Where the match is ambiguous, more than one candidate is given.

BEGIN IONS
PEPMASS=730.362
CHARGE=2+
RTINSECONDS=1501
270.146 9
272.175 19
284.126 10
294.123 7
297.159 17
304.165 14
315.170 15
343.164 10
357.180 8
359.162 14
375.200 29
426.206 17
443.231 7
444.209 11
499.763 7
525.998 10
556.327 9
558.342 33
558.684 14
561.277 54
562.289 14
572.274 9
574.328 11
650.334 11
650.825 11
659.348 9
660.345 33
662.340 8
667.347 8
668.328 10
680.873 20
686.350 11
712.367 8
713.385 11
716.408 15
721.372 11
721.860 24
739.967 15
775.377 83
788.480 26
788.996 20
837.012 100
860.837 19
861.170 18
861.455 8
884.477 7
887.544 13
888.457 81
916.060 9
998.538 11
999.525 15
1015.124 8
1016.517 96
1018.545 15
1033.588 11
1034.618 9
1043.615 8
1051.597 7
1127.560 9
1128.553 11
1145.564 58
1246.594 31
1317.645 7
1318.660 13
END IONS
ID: AAATEQLDVWAER (almost certain, 99%)
Mods: none | Calculated monoisotopic mass: 1458.7103 Da | Backbone bonds with an ion: 10 of 12 | From protein: Signal recognition particle receptor FtsY (ftsY, Q1D0F1) | Protein positions: 303-315 | Neutral mass: 1458.709 Da | Stretches of unproven order: E12-R13
Identified fragments:
* 304.17 = y2
* 375.20 = y3
* 561.28 = y4
* 660.35 = y5
* 775.38 = y6
* 888.46 = y7
* 1016.52 = y8
* 1145.56 = y9
* 1246.59 = y10
* 1317.65 = y11
* 315.17 = b4
* 444.21 = b5
* 572.27 = b6
* 499.76 = y8-H2O 2+
* 1127.56 = y9-H2O
* 1128.55 = y9-NH3
* 297.16 = b4-H2O
* 426.21 = b5-H2O
* 667.35 = b7-H2O
* 668.33 = b7-NH3
* 721.86 = precursor-NH3 2+
* 357.18 = int. QLD

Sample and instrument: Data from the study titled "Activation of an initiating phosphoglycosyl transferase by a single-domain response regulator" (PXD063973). Sample: Myxococcus xanthus DK 1622. Sample conditions: strain: DK1622 background; material: cells. The peptides result from digestion with trypsin. Setup: Orbitrap Exploris 480, HCD.